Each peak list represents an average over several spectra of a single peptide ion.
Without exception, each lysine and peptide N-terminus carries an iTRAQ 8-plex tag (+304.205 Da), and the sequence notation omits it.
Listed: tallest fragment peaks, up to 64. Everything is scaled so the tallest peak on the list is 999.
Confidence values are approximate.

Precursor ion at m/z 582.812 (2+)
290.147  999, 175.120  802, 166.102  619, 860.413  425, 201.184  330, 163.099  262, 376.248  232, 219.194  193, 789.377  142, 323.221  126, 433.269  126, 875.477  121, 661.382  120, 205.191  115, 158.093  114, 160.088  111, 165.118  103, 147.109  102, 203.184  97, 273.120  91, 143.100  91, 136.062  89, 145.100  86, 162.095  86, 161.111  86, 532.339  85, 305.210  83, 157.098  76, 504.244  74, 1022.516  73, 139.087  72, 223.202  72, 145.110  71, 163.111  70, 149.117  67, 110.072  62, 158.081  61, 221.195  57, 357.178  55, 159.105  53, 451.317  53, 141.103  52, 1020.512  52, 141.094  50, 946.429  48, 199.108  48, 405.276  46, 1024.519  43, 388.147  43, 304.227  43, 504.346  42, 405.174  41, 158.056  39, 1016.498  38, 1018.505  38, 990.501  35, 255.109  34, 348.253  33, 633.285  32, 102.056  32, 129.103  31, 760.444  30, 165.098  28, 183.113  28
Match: AGVEVDDR - 0.99
Mods: only the fixed ones; Backbone bonds with an ion: 7 of 7; Protein: Dihydrolipoyl dehydrogenase (lpdA, P0A9P0); Protein positions: 285-292; Taxon: Escherichia coli
Peak labels: y2 290.147, y1 175.120, b1 376.248, y7 789.377, b2 433.269, b6 875.477, b4 661.382, y1-NH3 158.093, y2-NH3 273.120, b3 532.339, tag ion 305.210, int GV 157.098, y4 504.244, a2 405.276, y3-NH3 388.147, a3 504.346, y3 405.174, b7 990.501, a1 348.253, y5 633.285, imm(E) 102.056, int GV-CO 129.103, b5 760.444

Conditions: The sample was obtained from Escherichia coli. Fragmentation was carried out by HCD.